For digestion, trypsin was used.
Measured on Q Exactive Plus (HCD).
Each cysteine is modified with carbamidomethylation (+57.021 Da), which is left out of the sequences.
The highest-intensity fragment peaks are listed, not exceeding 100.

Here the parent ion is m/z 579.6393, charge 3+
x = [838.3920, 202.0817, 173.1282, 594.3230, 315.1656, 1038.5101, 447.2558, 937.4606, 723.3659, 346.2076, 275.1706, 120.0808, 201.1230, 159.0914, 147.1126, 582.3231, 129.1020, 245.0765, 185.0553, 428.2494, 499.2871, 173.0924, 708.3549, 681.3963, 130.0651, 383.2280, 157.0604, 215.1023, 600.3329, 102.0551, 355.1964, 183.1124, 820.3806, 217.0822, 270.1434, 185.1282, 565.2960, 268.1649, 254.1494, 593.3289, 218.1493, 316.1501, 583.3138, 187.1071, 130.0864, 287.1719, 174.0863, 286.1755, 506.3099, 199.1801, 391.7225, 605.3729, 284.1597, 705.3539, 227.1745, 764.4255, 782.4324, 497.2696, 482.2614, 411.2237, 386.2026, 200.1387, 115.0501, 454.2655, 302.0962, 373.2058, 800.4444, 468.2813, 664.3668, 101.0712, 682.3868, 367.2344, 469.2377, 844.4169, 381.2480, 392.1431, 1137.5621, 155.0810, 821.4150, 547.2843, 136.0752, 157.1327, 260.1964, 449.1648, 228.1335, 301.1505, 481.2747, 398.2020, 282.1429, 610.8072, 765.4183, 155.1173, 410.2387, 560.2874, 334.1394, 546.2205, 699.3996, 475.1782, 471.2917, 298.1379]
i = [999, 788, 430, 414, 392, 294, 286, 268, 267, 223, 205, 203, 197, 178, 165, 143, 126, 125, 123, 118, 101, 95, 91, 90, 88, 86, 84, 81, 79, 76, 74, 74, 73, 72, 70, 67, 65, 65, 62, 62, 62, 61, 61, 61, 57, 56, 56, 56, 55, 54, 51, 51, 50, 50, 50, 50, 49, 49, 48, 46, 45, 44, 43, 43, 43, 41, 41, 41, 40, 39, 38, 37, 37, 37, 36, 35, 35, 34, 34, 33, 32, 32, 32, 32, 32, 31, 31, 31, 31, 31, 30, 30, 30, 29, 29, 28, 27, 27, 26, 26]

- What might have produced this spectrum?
  - SNILATVTVDEFTAGAK	confident

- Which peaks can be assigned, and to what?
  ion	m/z
immonium E	102.0551
immonium F	120.0808
y1-H2O	129.1020
y1-NH3	130.0864
y1	147.1126
int AT-H2O	155.0810
int LA-CO	157.1327
int AT	173.0924
a2	174.0863
b2-NH3	185.0553
int LA	185.1282
int VD-CO	187.1071
int IL-CO	199.1801
y2-H2O	200.1387
y2-NH3	201.1230
b2	202.0817
int VD	215.1023
int DE-CO	217.0822
y2	218.1493
int IL	227.1745
int NI	228.1335
int DE	245.0765
int LAT-H2O	268.1649
y3	275.1706
int LAT	286.1755
a3	287.1719
b3-NH3	298.1379
int TAGA	301.1505
b3	315.1656
int TVD	316.1501
y4	346.2076
int ATVT	373.2058
int DEF	392.1431
b4-H2O	410.2387
b4-NH3	411.2237
b4	428.2494
y5	447.2558
y9^2	469.2377
a5	471.2917
b5-H2O	481.2747
b5-NH3	482.2614
b5	499.2871
y11-H2O^2	560.2874
b6-H2O	582.3231
y6	594.3230
b6	600.3329
y12-H2O^2	610.8072
b7-H2O	681.3963
b7	699.3996
y7-H2O	705.3539
y7	723.3659
b8-H2O	782.4324
b8	800.4444
y8-H2O	820.3806
y8	838.3920
y9	937.4606
y10	1038.5101

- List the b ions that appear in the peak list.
  b2, b3, b4, b5, b6, b7 and b8.

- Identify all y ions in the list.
  y1, y2, y3, y4, y5, y6, y7, y8, y9 and y10.